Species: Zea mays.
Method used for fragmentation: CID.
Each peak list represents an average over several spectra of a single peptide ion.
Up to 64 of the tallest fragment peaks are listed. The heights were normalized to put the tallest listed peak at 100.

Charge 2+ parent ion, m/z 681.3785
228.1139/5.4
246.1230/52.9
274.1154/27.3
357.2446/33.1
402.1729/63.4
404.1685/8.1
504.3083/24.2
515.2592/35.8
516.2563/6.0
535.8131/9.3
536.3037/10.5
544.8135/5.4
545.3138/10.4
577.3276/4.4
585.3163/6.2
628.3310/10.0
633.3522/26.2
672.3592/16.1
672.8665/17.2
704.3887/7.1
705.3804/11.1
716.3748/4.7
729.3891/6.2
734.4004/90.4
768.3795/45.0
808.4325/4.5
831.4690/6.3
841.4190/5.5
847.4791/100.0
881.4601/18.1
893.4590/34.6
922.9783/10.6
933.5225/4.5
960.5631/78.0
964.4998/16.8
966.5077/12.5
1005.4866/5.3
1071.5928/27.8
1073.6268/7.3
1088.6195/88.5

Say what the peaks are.
357.2446 y3+ | 504.3083 y4+ | 633.3522 y5+ | 734.4004 y6+ | 847.4791 y7+ | 960.5631 y8+ | 1088.6195 y9+ | 544.8135 y9++ | 274.1154 b2+ | 402.1729 b3+ | 515.2592 b4+ | 628.3310 b5+ | 729.3891 b6+ | 1005.4866 b8+ | 716.3748 y6-H2O+ | 1071.5928 y9-NH3+ | 535.8131 y9-H2O++ | 536.3037 y9-NH3++ | 841.4190 b7-NH3+ | 246.1230 a2+ | 672.3592 parent-H2O++ | 672.8665 parent-NH3++ | 516.2563 b4+ iso1

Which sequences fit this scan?
C(cam)IQLLTEFPIK (firm, 99%)

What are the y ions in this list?
y3, y4, y5, y6, y7, y8 and y9.

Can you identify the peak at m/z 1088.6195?
You are looking at y9+ at m/z 1088.6195, which corresponds to the last 9 residues (QLLTEFPIK), charge 1+.